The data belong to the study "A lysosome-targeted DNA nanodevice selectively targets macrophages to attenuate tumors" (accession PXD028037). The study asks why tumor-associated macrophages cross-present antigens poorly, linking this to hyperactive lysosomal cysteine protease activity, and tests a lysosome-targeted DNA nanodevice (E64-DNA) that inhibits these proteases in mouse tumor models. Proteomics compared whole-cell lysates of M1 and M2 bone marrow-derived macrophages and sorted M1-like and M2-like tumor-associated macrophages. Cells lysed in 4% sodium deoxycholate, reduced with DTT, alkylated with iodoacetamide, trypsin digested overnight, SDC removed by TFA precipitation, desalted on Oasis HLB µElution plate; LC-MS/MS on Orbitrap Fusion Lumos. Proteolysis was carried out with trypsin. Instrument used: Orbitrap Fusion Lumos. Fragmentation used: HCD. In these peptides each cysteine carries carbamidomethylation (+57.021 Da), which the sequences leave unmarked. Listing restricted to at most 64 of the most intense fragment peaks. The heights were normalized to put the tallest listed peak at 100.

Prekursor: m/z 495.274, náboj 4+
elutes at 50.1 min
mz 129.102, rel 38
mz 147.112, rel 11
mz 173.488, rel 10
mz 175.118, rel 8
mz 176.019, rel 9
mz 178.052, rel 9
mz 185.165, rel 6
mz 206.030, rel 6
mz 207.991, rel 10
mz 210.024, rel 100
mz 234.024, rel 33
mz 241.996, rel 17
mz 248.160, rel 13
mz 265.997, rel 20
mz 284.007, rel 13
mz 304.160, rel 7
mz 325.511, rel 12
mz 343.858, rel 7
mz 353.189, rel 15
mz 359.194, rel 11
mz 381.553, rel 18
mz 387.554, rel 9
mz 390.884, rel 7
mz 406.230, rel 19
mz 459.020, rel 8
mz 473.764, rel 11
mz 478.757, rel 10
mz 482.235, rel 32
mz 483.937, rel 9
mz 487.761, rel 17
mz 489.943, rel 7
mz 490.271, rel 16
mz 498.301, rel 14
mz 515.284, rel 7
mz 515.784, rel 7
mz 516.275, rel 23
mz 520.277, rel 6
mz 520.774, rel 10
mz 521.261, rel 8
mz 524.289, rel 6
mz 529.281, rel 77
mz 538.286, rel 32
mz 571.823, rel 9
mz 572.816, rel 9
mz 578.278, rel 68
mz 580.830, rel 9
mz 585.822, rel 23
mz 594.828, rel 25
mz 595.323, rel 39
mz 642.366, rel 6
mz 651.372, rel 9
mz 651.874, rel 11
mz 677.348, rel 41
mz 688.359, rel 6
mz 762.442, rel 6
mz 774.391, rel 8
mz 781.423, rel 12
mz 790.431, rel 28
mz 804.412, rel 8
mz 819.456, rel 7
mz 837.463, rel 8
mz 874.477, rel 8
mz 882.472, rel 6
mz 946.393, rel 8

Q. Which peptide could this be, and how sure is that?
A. RVLEHTTHTLLVGDSATK (99%)

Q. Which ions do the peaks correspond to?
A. 129.102 is y1-H2O | 147.112 is y1 | 248.160 is y2 | 325.511 is b8^3+ | 359.194 is b9^3+ | 406.230 is y4 | 478.757 is b8-H2O^2+ | 487.761 is b8^2+ | 498.301 is b4 | 521.261 is y5 | 529.281 is b9-H2O^2+ | 538.286 is b9^2+ | 578.278 is y6 | 585.822 is b10-H2O^2+ | 594.828 is b10^2+ | 642.366 is b11-H2O^2+ | 651.372 is b11^2+ | 651.874 is b11^2+ isotope | 677.348 is y7 | 790.431 is y8 | 819.456 is b7-H2O | 837.463 is b7